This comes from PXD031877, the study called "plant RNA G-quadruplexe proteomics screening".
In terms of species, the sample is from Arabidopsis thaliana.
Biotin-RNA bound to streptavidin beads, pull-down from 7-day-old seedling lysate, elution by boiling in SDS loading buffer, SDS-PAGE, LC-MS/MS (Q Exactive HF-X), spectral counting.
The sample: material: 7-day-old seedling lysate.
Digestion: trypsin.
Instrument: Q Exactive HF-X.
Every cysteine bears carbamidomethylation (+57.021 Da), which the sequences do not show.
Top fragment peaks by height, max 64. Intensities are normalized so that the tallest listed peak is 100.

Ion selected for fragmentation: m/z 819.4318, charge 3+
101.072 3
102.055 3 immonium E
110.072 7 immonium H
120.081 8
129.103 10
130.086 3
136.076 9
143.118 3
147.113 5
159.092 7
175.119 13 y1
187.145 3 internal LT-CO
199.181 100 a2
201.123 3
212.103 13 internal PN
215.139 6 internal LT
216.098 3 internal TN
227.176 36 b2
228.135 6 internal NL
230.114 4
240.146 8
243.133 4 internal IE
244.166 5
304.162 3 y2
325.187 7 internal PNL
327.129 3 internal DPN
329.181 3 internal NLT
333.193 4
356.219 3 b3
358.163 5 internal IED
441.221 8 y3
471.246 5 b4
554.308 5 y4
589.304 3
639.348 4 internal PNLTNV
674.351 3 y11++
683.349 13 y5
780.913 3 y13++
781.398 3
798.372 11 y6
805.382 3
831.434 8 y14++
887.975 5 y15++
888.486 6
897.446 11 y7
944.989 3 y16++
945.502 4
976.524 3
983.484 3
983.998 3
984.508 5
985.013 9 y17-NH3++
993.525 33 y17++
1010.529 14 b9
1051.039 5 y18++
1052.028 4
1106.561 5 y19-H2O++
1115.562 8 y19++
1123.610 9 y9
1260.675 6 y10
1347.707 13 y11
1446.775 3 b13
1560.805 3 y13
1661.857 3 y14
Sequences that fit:
#1 LIEDPNLTNVSHLLVDEIHER	high
Molecular formula: C107H174N30O36 | Theoretical neutral mass: 2455.2707 Da | Mass error: +1.2 ppm | Backbone bonds with an ion: 19 of 20 | Measured neutral mass: 2455.274 Da | Residues whose order the peaks leave open: none